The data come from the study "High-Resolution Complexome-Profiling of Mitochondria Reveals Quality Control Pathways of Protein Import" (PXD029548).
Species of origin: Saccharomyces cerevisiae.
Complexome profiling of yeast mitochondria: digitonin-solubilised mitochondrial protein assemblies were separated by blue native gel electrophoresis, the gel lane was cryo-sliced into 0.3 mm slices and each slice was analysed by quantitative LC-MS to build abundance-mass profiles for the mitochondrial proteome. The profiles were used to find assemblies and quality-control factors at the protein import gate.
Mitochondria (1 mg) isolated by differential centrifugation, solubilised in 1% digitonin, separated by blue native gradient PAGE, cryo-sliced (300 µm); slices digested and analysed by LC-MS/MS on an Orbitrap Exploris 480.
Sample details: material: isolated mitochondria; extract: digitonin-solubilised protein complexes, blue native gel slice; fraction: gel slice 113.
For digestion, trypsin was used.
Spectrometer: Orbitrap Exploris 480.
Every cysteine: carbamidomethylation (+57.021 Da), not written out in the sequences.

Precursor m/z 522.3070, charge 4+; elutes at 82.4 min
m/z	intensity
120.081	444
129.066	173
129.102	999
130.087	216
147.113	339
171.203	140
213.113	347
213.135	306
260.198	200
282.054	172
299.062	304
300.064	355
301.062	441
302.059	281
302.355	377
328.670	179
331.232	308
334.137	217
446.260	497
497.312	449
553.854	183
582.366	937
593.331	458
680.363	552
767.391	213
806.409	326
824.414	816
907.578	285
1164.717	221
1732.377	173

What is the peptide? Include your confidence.
KQLLRPGVTLGVGSSFDALK (almost certain)

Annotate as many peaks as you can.
120.081	b2-18^2
129.102	y1-18
130.087	y1-17
147.113	y1
260.198	y2
331.232	y3
334.137	int FDA
446.260	y4
497.312	b9^2
553.854	b10^2
582.366	b11^2
593.331	y5
680.363	y6
767.391	y7
806.409	y8-18
824.414	y8

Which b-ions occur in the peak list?
b9, b10 and b11.

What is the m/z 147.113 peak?
That peak, m/z 147.113, is y1: the last residue (K), charge 1+.